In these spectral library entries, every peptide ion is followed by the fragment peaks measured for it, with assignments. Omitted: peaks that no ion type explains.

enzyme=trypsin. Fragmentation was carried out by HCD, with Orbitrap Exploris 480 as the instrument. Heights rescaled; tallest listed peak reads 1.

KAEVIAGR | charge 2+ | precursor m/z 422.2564
(158.093, 0.049) "y1-17"
(175.119, 0.148) "y1"
(182.129, 0.044) "b2-18"
(183.113, 0.066) "b2-17"
(200.140, 0.072) "b2"
(286.150, 0.066) "y3-17"
(300.155, 0.063) "internal AEV"
(303.178, 0.104) "y3"
(311.171, 0.044) "b3-18"
(413.743, 0.072) "precursor-17^2"
(416.261, 0.257) "y4"
(515.330, 0.307) "y5"
(626.362, 0.050) "y6-18"
(644.372, 0.600) "y6"
(715.410, 1.000) "y7"
Posterior probability: 99%

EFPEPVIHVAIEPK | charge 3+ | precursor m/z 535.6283
(110.071, 0.335) "imm. H"
(120.081, 1.000) "imm. F"
(129.102, 0.368) "y1-18"
(130.086, 0.128) "y1-17"
(147.113, 0.253) "y1"
(169.134, 0.213) "internal PV-28"
(197.129, 0.257) "internal PV"
(199.108, 0.519) "internal PE-28"
(226.156, 0.149) "y2-18"
(227.103, 0.443) "internal PE"
(244.166, 0.665) "y2"
(249.124, 0.735) "a2"
(443.591, 0.104) "y12^3"
(447.270, 0.100) "internal PVIH"
(453.774, 0.124) "y8^2"
(546.339, 0.107) "internal PVIHV"
(551.834, 0.585) "y10^2"
(557.327, 0.186) "y5"
(607.350, 0.170) "y11-18^2"
(617.376, 0.129) "internal PVIHVA"
(656.403, 0.216) "y6"
(793.457, 0.219) "y7"
(906.539, 0.189) "y8"
(1102.661, 0.190) "y10"
Posterior probability: 99%

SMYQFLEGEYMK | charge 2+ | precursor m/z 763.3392
(120.081, 0.244) "imm. F"
(129.102, 0.089) "y1-18"
(130.086, 0.064) "y1-17"
(136.076, 1.000) "imm. Y"
(147.113, 0.117) "y1"
(191.085, 0.347) "a2"
(219.080, 0.218) "b2"
(278.154, 0.086) "y2"
(292.130, 0.265) "internal YQ"
(350.135, 0.054) "internal GEY"
(382.143, 0.066) "b3"
(439.198, 0.042) "internal YQF"
(441.217, 0.168) "y3"
(492.196, 0.061) "b4-18"
(627.281, 0.249) "y5"
(738.314, 0.046) "y6-18"
(756.323, 0.232) "y6"
(869.407, 0.261) "y7"
(1016.476, 0.409) "y8"
(1127.509, 0.140) "y9-17"
(1144.534, 0.098) "y9"
(1307.598, 0.092) "y10"
Posterior probability: 99%

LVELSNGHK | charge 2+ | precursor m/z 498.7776
(110.071, 0.889) "imm. H"
(129.102, 0.863) "y1-18"
(130.086, 0.267) "y1-17"
(147.113, 0.463) "y1"
(185.165, 1.000) "a2"
(213.160, 0.392) "b2"
(542.268, 0.280) "y5"
(655.352, 0.320) "y6"
(766.388, 0.254) "y7-18"
(784.395, 0.858) "y7"
(883.466, 0.183) "y8"
Posterior probability: 99%